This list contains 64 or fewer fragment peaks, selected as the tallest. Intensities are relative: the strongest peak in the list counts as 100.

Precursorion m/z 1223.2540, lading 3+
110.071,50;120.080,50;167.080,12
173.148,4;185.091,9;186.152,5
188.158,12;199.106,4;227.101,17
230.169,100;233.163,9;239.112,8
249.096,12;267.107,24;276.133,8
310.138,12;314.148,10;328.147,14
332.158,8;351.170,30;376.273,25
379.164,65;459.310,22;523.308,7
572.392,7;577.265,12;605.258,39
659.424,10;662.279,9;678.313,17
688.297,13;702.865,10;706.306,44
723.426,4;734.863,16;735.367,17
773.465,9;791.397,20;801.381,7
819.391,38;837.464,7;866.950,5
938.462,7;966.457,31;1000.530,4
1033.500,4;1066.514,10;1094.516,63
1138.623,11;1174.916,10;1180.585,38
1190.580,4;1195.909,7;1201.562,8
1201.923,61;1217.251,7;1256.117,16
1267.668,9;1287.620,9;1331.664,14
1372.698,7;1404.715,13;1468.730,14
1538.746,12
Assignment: (tmt)-C(mmts)PETLFQPSFIGM(ox)ESAGIHETTYNSIM(ox)K(tmt) (confidence 99%)
Chemical formula: C155[13C]8H253N35[15N]2O50S4
Precursor error: -2.2 ppm
Matched intensity: 88%
Cleavages seen: 14 of 27
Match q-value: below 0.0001
Neutral mass: 3666.740 Da
What each peak is:
110.071,50 imm. H;120.080,50 imm. F;167.080,12 int(PS-H2O)
173.148,4 unknown;185.091,9 int(PS);186.152,5 unknown
188.158,12 unknown;199.106,4 int(PE-CO);227.101,17 int(PE)
230.169,100 tag ion;233.163,9 unknown;239.112,8 int(HE-CO)
249.096,12 int(HE-H2O);267.107,24 int(HE);276.133,8 int(FQ)
310.138,12 int(PET-H2O);314.148,10 int(PSF-H2O);328.147,14 int(PET)
332.158,8 int(PSF);351.170,30 a1;376.273,25 y1
379.164,65 b1;459.310,22 y2-CH4SO;523.308,7 y2
572.392,7 y3-CH4SO;577.265,12 a3;605.258,39 b3
659.424,10 y4-CH4SO;662.279,9 unknown;678.313,17 a4
688.297,13 b4-H2O;702.865,10 y10-CH4SO²⁺;706.306,44 b4
723.426,4 y4;734.863,16 y10²⁺;735.367,17 y10²⁺ 13C
773.465,9 y5-CH4SO;791.397,20 a5;801.381,7 b5-H2O
819.391,38 b5;837.464,7 y5;866.950,5 unknown
938.462,7 a6;966.457,31 b6;1000.530,4 y6
1033.500,4 unknown;1066.514,10 a7;1094.516,63 b7
1138.623,11 y8-CH4SO;1174.916,10 unknown;1180.585,38 unknown
1190.580,4 unknown;1195.909,7 unknown;1201.562,8 unknown
1201.923,61 parent-CH4SO³⁺;1217.251,7 parent-H2O³⁺;1256.117,16 unknown
1267.668,9 y9-CH4SO;1287.620,9 y21²⁺;1331.664,14 y9
1372.698,7 unknown;1404.715,13 y10-CH4SO;1468.730,14 y10
1538.746,12 b11

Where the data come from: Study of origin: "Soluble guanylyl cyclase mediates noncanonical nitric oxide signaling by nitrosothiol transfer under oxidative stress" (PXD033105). Species listed for the study: Mus musculus and Rattus norvegicus. Peptides were generated by digestion with trypsin. Run on Q Exactive HF.